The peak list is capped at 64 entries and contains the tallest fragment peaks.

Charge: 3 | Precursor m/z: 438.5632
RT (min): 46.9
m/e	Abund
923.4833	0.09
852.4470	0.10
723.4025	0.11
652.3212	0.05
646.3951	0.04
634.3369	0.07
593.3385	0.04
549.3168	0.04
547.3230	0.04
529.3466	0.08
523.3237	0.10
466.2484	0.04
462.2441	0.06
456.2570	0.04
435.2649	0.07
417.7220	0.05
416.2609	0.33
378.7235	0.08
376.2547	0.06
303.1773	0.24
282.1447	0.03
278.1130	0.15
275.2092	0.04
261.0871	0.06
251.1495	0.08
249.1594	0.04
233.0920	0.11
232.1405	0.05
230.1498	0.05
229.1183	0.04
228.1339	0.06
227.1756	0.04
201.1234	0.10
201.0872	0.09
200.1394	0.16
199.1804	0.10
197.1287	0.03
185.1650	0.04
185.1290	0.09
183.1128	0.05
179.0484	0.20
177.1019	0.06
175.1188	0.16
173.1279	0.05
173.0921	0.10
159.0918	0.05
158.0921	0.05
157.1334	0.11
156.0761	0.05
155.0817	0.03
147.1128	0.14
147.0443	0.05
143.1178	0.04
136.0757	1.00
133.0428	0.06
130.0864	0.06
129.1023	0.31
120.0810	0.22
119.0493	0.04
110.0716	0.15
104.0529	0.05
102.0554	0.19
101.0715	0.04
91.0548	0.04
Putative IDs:
* YNLAEAEFTKK 99%
Modifications: none | Molecular formula: C60H92N14O19 | Backbone bonds with an ion: 8 of 10 | Residues the ladder does not order: Y1-N2, A6-E7
Ion assignments:
147.1128: y_1+
275.2092: y_2+
376.2547: y_3+
523.3237: y_4+
723.4025: y_6+
852.4470: y_7+
923.4833: y_8+
462.2441: y_8++
278.1130: b_2+
129.1023: y_1-H2O+
130.0864: y_1-NH3+
417.7220: y_7-H2O++
261.0871: b_2-NH3+
102.0554: imm E
120.0810: imm F
136.0757: imm Y

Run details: Sample: Giardia lamblia ATCC 50803. Digested with trypsin. MS2 spectra: HCD, acquired on Q Exactive Plus.